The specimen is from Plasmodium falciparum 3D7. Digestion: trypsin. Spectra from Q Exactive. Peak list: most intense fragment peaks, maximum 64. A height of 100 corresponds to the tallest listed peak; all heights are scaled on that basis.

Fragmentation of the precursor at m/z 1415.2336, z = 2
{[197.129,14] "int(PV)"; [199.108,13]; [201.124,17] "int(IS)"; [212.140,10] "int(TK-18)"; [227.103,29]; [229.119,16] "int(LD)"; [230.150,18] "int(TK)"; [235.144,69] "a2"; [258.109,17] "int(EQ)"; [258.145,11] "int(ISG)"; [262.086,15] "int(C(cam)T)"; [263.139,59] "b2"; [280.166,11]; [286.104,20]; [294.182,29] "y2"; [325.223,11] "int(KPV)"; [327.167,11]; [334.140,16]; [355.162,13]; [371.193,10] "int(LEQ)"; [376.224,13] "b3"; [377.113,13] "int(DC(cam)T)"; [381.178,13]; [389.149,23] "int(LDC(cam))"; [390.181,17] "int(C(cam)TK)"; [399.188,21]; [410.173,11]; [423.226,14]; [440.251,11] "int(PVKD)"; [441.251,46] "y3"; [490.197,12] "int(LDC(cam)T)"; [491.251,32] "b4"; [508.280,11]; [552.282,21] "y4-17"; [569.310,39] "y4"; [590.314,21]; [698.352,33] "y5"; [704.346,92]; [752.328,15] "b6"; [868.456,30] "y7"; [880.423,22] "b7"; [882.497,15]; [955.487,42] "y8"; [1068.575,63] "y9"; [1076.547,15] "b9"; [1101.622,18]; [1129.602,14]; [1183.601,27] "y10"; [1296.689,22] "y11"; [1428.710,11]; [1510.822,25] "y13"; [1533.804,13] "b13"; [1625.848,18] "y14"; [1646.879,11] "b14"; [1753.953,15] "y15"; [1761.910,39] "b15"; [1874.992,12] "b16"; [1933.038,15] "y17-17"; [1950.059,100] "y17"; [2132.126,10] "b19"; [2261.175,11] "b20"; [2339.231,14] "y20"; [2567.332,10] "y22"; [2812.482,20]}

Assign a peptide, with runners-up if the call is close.
YVLDC(cam)TKPVKDTILDISGLEQFFK (99%)

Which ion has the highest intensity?
m/z 1950.059 is labelled y17, which refers to the last 17 residues (PVKDTILDISGLEQFFK), charge 1+.

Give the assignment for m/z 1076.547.
That peak, m/z 1076.547, is b9: the first 9 residues (YVLDCTKPV), charge 1+.

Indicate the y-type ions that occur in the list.
y2, y3, y4, y5, y7, y8, y9, y10, y11, y13, y14, y15, y17, y20 and y22.